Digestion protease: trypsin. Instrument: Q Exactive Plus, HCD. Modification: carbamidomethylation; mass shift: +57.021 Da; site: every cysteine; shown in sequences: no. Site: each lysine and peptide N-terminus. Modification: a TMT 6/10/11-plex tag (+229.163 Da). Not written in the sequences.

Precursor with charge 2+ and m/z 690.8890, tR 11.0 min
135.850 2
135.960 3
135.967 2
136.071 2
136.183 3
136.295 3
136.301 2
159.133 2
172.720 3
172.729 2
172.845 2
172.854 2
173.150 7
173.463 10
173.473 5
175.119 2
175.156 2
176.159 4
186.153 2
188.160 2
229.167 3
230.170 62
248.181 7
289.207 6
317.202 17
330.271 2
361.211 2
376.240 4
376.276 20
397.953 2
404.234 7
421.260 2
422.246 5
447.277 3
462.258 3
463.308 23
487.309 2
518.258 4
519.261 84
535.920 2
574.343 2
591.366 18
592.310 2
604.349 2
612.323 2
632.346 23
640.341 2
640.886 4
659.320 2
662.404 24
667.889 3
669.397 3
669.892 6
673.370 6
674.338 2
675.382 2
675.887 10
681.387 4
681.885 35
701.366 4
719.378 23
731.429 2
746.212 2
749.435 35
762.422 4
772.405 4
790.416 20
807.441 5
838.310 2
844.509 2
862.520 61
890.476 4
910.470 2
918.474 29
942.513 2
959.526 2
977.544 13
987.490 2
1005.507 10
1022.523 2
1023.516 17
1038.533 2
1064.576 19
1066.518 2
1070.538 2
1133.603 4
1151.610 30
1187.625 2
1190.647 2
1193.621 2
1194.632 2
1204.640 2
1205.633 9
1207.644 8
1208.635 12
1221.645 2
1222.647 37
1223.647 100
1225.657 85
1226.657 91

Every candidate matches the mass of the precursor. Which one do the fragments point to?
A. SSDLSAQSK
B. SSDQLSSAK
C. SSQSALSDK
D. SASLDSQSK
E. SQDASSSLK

Answer: A, SSDLSAQSK. Matched b and y ions: 16 for A, 8 for B, 7 for C, 8 for D and 4 for E.

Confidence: confident, 99%
Peak annotations: intact tag 230.170, a1 289.207, b1 317.202, a2 376.240, y1 376.276, b2 404.234, y2 463.308, b3 519.261, y3-NH3 574.343, y3 591.366, a4 604.349, b4 632.346, y4 662.404, prec-H2O^2 681.885, b5-H2O 701.366, b5 719.378, y5-H2O 731.429, y5 749.435, a6 762.422, b6-H2O 772.405, b6 790.416, y6-H2O 844.509, y6 862.520, a7 890.476, b7 918.474, y7 977.544, b8-H2O 987.490, b8 1005.507, y8 1064.576